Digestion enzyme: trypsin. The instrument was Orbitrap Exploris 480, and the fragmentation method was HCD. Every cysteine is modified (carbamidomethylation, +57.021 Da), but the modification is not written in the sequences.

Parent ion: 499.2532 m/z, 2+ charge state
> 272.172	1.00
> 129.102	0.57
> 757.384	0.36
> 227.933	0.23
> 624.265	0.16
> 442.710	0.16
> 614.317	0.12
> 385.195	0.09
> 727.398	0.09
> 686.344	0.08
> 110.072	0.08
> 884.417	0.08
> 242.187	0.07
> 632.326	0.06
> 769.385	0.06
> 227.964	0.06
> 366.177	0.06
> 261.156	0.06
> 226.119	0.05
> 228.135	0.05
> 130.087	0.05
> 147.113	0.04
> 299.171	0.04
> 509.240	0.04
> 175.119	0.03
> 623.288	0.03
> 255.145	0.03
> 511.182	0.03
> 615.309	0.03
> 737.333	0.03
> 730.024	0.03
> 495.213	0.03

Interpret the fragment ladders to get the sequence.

Precursor m/z 499.2532, charge 2+, neutral mass 996.492 Da.

Take water plus a proton (19.018) as the start and read the y series from the C-terminus:
y1 147.113: +128.095 = K
y2 261.156: +114.043 = N
y ion 632.326: +371.170 = an unread stretch
y ion 769.385: +137.059 = H
y ion 884.417: +115.032 = D
How far from the last y ion to MH+? 113.08 = L/I

b ions, from the N-terminus, starting at a proton (1.007):
b ion 366.177: +365.170 = an unread stretch
b ion 624.265: +258.088 = a gap consistent with E + E
Gap between the last b ion and the whole peptide (MH+, less water): 355.22 = an unread stretch

Joining the ladders at b 624.265 and y 261.156: 113.09 = L/I

What the steps support is LDH[258.088]LNK; they leave the rest open. Any L could be I.

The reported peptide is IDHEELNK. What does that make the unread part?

Gap 258.088 -> EE (258.085)
Total: 996.488 Da calculated, 996.492 Da from the precursor.

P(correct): 99%
Annotation:
- y1-H2O, 129.102
- b5, 624.265
- y7++, 442.710
- y5-H2O, 614.317
- y6++, 385.195
- imm(H), 110.072
- y7, 884.417
- y5, 632.326
- y6, 769.385
- b3, 366.177
- y2, 261.156
- y1-NH3, 130.087
- y1, 147.113
- HEEL internal, 509.240
- DHEE internal, 511.182